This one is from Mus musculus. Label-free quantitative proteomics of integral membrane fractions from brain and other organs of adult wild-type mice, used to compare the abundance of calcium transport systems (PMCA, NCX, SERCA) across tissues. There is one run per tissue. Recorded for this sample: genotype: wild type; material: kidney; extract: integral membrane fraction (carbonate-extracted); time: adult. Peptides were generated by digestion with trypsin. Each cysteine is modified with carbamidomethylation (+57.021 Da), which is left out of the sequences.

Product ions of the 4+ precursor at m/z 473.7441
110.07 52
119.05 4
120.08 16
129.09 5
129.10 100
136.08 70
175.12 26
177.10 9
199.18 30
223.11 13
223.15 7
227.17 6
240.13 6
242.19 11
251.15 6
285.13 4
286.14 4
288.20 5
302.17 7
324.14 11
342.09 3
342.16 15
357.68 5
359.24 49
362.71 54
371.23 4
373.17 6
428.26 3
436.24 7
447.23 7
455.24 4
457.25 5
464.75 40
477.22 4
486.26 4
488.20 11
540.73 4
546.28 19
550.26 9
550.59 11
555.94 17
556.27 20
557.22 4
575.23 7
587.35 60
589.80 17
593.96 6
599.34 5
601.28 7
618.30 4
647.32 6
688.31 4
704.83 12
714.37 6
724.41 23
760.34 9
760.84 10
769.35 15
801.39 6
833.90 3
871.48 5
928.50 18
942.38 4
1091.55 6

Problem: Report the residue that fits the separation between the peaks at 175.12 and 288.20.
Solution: The gap amounts to 113.08; the matching residue is leucine or isoleucine (L/I) at residue mass 113.08.

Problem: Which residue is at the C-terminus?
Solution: That is arginine (R).

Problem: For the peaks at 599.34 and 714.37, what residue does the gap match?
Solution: Gap: 115.03 | Match: aspartate (D) | Residue mass: 115.03

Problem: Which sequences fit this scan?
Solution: LLKEDDSYGFHLN[+0.9840]AIR
How sure: 0.98
Close rivals: -

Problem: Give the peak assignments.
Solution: imm. Y at 136.08 | y5 at 587.35 | y6^2 at 362.71 | imm. H at 110.07 | y3 at 359.24 | y8^2 at 464.75 | a2 at 199.18 | y1 at 175.12 | y6 at 724.41 | y14^3 isotope at 556.27 | y9^2 at 546.28 | y8 at 928.50 | y14^3 at 555.94 | y10^2 at 589.80 | imm. F at 120.08 | y13^2 at 769.35 | GFH internal at 342.16 | y12^2 at 704.83 | KEDD internal at 488.20 | LK internal at 242.19 | y13-NH3^2 at 760.84 | y13-H2O^2 at 760.34 | y7^2 at 436.24 | HL-CO internal at 223.15 | KED internal at 373.17 | HL internal at 251.15 | b6 at 714.37 | y11^2 at 647.32 | b2 at 227.17 | b7 at 801.39 | y7 at 871.48 | b5 at 599.34 | y2 at 288.20 | b6^2 at 357.68 | GFHL internal at 455.24 | LKE internal at 371.23 | FH internal at 285.13 | LKED internal at 486.26